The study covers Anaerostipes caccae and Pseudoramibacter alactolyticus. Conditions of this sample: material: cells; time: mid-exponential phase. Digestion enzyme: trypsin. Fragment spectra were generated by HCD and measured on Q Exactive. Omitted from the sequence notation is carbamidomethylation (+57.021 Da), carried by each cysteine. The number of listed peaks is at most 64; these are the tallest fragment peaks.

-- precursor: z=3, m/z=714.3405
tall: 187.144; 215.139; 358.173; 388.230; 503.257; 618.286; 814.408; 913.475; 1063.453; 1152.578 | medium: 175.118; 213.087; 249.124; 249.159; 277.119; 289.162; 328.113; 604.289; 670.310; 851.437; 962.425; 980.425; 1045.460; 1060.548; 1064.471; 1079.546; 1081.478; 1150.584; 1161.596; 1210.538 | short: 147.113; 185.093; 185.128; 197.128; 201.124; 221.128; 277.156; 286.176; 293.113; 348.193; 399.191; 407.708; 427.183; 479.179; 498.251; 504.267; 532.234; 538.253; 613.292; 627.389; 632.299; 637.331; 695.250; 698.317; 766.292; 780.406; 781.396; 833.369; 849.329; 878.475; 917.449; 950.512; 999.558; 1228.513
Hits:
1. TLATDEGYETFVVPDDVGGR 99%
Modifications: none; Calculated mass: 2139.9960 Da; Bond coverage: 12 of 19; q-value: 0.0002; Organism: Anaerostipes caccae; Measured neutral mass: 2140.000 Da
What each peak is: {"y(1) +R": 175.118, "y(3) +GG": 289.162, "y(4) +V": 388.230, "y(5) +D": 503.257, "y(6) +D": 618.286, "y(7)++ +P": 358.173, "y(8) +V": 814.408, "y(8)++": 407.708, "y(9) +V": 913.475, "y(10) +F": 1060.548, "y(11) +T": 1161.596, "b(2) +TL": 215.139, "b(3) +A": 286.176, "b(9)": 980.425, "b(10) +T": 1081.478, "y(7)-NH3": 698.317, "y(8)-NH3++": 399.191, "b(2)-H2O": 197.128, "b(6)-H2O": 613.292, "b(7)-H2O": 670.310, "b(8)-H2O": 833.369, "b(9)-H2O": 962.425, "b(10)-H2O": 1063.453, "b(11)-H2O": 1210.538, "a(2)": 187.144, "internal-PD-CO": 185.093, "internal-LA": 185.128, "internal-PD": 213.087, "internal-TF-CO": 221.128, "internal-TF": 249.124, "internal-YE": 293.113, "internal-PDD": 328.113, "internal-TFV": 348.193, "internal-VPDD": 427.183, "internal-EGYE": 479.179}